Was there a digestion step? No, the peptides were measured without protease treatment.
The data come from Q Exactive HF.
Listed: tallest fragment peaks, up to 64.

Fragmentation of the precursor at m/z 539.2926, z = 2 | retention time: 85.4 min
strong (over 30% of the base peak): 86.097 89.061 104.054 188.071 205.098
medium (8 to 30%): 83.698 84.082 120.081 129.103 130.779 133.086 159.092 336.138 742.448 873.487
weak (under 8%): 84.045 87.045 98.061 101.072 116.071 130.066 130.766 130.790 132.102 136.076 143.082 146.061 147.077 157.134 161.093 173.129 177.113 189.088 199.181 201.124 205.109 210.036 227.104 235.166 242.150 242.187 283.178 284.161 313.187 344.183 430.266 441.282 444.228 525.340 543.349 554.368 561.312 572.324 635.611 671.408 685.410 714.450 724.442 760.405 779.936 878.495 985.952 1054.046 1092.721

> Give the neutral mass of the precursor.
The expression (m/z − 1.00728) × 2 evaluates to 1076.571 Da.

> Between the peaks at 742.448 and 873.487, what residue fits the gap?
The spacing of 131.039 matches methionine (M), whose residue mass is 131.040.

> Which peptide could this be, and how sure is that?
STIKIQAMW
Conf.: near certain

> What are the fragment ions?
Q-NH3 immonium: 84.05
K-NH3 immonium: 84.08
L/I immonium: 86.10
Q immonium: 101.07
M immonium: 104.05
W immonium: 159.09
a2: 161.09
b2: 189.09
y1: 205.10
b3-H2O: 284.16
int IQA: 313.19
y2: 336.14
b4: 430.27
int KIQA: 441.28
int IQAM: 444.23
b5-H2O: 525.34
b5: 543.35
b6: 671.41
a7: 714.45
b7-H2O: 724.44
b7: 742.45
b8: 873.49

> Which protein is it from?
Abnormal spindle-like microcephaly-associated protein (ASPM, Q8IZT6), residues 2935 to 2943.

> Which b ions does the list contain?
b2, b4, b5, b6, b7 and b8.

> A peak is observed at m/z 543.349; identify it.
m/z 543.349 is b5: the first 5 residues (STIKI), charge 1+.